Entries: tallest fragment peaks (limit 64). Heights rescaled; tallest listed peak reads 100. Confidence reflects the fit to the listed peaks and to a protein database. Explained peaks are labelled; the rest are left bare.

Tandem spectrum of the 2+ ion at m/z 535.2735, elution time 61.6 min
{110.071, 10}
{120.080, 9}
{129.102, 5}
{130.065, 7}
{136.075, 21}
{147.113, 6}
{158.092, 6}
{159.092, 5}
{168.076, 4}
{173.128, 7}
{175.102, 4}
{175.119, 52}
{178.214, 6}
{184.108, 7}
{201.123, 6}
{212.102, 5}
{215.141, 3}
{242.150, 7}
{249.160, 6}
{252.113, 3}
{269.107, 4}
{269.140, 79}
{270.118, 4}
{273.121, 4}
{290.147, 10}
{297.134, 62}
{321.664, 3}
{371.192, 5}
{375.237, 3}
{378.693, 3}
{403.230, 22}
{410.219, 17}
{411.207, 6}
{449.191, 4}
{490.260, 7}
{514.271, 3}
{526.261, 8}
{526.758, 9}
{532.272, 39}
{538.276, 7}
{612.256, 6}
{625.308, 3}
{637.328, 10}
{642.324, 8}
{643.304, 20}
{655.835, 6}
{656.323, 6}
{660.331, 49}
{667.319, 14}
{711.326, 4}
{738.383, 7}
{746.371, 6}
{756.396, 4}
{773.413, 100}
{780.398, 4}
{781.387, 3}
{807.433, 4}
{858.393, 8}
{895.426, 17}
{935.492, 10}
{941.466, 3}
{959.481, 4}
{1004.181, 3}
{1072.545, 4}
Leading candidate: no reliable match

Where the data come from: Taxon: Homo sapiens. The sample was digested using trypsin. Spectra from Orbitrap Fusion Lumos.